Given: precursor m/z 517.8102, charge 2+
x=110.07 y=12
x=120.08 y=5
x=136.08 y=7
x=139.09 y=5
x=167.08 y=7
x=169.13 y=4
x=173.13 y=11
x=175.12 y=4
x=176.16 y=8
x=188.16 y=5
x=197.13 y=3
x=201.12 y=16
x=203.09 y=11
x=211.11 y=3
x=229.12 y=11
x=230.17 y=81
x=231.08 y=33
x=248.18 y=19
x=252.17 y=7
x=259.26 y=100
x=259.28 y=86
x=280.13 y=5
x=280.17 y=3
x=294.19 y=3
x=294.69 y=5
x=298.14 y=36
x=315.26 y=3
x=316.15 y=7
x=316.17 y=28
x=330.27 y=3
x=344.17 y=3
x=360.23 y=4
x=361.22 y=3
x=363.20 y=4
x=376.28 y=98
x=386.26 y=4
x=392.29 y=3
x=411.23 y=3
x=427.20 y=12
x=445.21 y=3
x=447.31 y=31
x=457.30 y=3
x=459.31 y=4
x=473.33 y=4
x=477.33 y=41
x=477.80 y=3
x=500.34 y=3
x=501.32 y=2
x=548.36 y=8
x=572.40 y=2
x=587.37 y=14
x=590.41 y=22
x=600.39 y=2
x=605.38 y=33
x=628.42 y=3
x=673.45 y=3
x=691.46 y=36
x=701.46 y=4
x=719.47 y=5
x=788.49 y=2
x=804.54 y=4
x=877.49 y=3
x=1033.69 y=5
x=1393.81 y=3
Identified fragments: 376.28: y1 +K(+229.16), 447.31: y2 +A, 230.17: cleaved tag
Best candidate: (+42.01)-MTISLAK(+229.16)
Confidence: 0.85
Alternatives: none found
Modifications: acetylation on the N-terminus and a TMT 6/10/11-plex tag on K7; Mass error: +1.3 ppm; Bond coverage: 2 of 6; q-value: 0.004; Species: Bacillus subtilis; Neutral mass: 1033.606 Da; Residues whose order the peaks leave open: M1-L5

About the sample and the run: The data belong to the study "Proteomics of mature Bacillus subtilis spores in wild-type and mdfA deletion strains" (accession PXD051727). Derived from Bacillus subtilis PY79. Recorded for this sample: strain: PY79; material: mature spores; extract: high pH reversed-phase peptide fraction; fraction: 4. The enzyme used for digestion was trypsin. The measurements were made on Orbitrap Fusion.